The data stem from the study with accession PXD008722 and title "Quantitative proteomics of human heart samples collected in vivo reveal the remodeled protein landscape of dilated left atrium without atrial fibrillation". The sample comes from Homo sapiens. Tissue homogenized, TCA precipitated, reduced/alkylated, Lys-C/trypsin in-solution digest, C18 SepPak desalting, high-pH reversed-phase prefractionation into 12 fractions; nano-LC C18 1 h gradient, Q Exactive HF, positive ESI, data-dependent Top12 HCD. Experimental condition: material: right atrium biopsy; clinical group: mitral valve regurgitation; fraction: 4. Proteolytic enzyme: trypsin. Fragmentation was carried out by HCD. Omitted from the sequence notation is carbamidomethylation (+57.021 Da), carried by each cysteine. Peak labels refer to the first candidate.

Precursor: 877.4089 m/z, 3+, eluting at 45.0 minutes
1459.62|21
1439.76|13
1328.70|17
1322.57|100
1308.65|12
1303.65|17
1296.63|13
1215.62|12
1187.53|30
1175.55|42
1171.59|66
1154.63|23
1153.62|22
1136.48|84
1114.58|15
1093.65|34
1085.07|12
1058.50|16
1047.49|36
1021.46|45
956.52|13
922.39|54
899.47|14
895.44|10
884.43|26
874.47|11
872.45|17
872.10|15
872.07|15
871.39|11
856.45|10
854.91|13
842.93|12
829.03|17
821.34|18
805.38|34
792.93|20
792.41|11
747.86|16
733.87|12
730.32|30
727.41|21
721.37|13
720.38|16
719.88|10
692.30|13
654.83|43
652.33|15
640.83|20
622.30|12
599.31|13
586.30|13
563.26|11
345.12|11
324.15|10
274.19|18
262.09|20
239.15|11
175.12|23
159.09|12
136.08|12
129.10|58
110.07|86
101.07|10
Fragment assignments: imm(Q) (101.07), imm(H) (110.07), imm(Y) (136.08), imm(W) (159.09), y(1) (175.12), b(2)-H2O (239.15), y(2) (274.19), internal-HW (324.15), y(4) (563.26), b(10)++ (586.30), b(11)++ (654.83), y(5) (692.30), y(11)++ (730.32), b(12)++ (747.86), b(13)++ (805.38), y(6) (821.34), b(14)++ (854.91), parent-H2O+++ (871.39), b(8) (895.44), y(7) (922.39), y(8) (1021.46), b(9) (1058.50), y(9) (1136.48), b(10) (1171.59), y(19)++ (1187.53), b(11) (1308.65), y(10) (1322.57), y(11) (1459.62)
Best candidate: KQGPHFAEYLHWDVTEECEVR - near certain
Monoisotopic mass: 2629.2020 Da